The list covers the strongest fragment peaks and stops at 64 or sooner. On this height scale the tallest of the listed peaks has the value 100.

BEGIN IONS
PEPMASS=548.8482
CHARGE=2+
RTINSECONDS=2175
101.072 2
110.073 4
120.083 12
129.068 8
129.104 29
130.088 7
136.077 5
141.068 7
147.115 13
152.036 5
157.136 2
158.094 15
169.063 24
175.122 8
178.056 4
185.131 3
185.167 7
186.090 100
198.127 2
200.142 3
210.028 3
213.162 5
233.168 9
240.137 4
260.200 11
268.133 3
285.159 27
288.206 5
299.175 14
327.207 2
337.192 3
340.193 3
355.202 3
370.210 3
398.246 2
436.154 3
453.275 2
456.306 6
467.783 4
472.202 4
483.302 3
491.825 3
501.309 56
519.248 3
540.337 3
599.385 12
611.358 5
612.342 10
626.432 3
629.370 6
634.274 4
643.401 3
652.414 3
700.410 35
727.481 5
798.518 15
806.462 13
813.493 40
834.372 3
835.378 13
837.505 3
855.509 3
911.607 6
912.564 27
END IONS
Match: NAIAKPLEIK
Reliability: 99%
Alternatives: n/a
Mods: none
Precursor error: +15.2 ppm
Backbone bonds with an ion: 7 of 9
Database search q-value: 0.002
Observed mass: 1095.682 Da
Fragment matches:
186.090	b2
129.104	y1-H2O
169.063	b2-NH3
158.094	a2
798.518	y7
299.175	b3
147.115	y1
599.385	y5
260.200	y2
130.088	y1-NH3
456.306	y8^2
911.607	y8
727.481	y6
491.825	y9^2
340.193	PLE internal
370.210	b4
540.337	precursor-NH3^2
453.275	PLEI internal

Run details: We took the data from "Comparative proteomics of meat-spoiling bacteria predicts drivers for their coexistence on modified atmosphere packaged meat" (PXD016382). Recorded for this sample: material: bacterial cells; medium: meat simulation medium; time: exponential growth phase. The peptides come from proteins digested with trypsin. Instrument used: Q Exactive HF-X. Fragmentation used: HCD.